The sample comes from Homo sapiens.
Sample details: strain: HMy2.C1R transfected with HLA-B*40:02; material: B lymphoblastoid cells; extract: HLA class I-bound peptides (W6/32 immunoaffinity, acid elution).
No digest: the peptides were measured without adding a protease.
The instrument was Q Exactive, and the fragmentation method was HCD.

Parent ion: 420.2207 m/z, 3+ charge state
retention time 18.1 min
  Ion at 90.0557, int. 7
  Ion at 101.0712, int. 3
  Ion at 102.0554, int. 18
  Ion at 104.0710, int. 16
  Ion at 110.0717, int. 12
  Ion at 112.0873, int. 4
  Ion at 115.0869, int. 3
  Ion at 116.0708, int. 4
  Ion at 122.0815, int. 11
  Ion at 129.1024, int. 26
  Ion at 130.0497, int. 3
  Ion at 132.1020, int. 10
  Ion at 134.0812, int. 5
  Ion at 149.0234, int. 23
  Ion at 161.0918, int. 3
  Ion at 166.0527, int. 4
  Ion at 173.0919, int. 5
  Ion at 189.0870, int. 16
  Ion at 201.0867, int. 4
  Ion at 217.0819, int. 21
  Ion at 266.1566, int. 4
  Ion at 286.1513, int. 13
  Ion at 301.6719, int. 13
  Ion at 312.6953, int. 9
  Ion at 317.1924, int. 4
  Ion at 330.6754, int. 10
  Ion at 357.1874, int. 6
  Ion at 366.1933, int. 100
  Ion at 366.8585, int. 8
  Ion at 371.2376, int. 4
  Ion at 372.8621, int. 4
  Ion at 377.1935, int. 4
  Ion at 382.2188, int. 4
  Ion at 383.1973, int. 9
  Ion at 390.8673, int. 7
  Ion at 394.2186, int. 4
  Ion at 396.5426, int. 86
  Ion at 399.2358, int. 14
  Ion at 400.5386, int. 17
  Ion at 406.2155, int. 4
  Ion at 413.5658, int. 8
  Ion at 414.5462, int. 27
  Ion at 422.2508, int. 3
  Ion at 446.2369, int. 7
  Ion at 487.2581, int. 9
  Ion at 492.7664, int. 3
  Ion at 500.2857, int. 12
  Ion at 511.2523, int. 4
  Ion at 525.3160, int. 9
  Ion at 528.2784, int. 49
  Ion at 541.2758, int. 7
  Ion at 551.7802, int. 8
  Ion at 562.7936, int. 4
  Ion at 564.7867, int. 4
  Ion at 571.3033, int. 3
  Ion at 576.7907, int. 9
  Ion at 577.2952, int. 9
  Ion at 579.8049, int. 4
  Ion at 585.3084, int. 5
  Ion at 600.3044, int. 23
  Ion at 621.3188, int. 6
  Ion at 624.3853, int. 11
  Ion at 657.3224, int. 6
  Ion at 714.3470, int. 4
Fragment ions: {"90.0557": "y_1+", "161.0918": "y_2+", "317.1924": "y_3+", "446.2369": "y_4+", "301.6719": "y_5++", "366.1933": "y_6++", "487.2581": "y_8++", "551.7802": "y_9++", "286.1513": "b_2+", "399.2358": "b_3+", "528.2784": "b_4+", "657.3224": "b_5+", "585.3084": "b_9++", "714.3470": "y_6-NH3+", "357.1874": "y_6-H2O++", "511.2523": "b_4-NH3+", "541.2758": "b_8-NH3++", "576.7907": "b_9-NH3++", "371.2376": "a_3+", "500.2857": "a_4+", "414.5462": "parent-NH3+++", "102.0554": "imm E", "112.0873": "imm R-NH3", "577.2952": "b_9-NH3++ iso1"}
Best candidate: RELEERERAA
Conf.: very high
Alternatives: none in contention
Molecular formula: C50H87N19O19
Explained intensity: 45%
Bond coverage: 9 of 9
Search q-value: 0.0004
From protein: Spliceosome-associated protein CWC15 homolog (CWC15, Q9P013)
Residues: 61-70
Species: Homo sapiens
Neutral mass: 1257.640 Da
Order taken from the database: none